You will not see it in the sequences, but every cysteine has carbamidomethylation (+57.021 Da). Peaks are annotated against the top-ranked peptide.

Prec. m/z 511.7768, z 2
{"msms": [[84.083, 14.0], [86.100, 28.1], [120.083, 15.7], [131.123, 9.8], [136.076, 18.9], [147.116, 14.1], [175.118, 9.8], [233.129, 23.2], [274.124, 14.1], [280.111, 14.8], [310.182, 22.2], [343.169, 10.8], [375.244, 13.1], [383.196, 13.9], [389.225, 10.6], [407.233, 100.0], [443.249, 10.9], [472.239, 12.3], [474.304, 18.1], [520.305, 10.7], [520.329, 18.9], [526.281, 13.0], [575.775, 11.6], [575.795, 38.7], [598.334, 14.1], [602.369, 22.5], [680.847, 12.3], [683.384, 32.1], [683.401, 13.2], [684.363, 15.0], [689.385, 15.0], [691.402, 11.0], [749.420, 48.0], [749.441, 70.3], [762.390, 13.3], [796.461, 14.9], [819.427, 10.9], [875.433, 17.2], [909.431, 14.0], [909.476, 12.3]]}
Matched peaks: 175.118 (y1), 474.304 (y4), 602.369 (y5), 749.420 (y6), 909.476 (y7), 274.124 (b2), 120.083 (F immonium)
Candidates:
#1 LCFQVTVR, almost certain
Modified residues: only the fixed ones; Chemical formula: C45H75N13O12S; Theoretical neutral mass: 1021.5379 Da; Error: +1.1 ppm; Cleavages seen: 5 of 7; Source protein: Transcription factor p65 (RELA, Q04206); Organism: Homo sapiens; Residues the ladder does not order: V5-V7

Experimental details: Species: Homo sapiens. Enzyme used for proteolysis: trypsin. MS/MS acquired on TripleTOF 5600.